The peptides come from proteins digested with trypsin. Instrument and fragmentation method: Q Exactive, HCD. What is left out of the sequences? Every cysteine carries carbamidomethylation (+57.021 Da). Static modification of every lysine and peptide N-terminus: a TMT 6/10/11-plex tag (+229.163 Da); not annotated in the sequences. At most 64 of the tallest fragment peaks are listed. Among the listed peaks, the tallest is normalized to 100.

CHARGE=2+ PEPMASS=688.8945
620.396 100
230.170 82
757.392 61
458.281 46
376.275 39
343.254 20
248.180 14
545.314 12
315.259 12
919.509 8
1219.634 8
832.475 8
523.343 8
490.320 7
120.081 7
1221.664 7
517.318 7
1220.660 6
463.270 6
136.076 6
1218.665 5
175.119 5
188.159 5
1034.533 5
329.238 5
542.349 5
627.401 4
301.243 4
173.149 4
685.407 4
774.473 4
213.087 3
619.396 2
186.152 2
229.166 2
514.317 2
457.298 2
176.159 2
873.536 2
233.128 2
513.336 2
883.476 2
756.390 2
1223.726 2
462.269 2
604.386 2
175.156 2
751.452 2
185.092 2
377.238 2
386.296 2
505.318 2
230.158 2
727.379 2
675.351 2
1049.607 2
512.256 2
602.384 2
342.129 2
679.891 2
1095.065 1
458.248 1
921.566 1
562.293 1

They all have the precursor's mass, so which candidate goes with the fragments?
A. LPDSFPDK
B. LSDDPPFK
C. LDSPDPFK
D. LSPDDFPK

Select C (LDSPDPFK).

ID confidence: confident
Fragment matches: 120.081 is imm F, 185.092 is int. SP, 213.087 is int. PD, 230.170 is intact tag, 315.259 is a(1), 343.254 is b(1), 376.275 is y(1), 458.281 is b(2), 517.318 is a(3), 523.343 is y(2), 545.314 is b(3), 602.384 is y(3)-H2O, 620.396 is y(3), 679.891 is parent-H2O(2+), 757.392 is b(5), 832.475 is y(5), 919.509 is y(6), 1034.533 is y(7)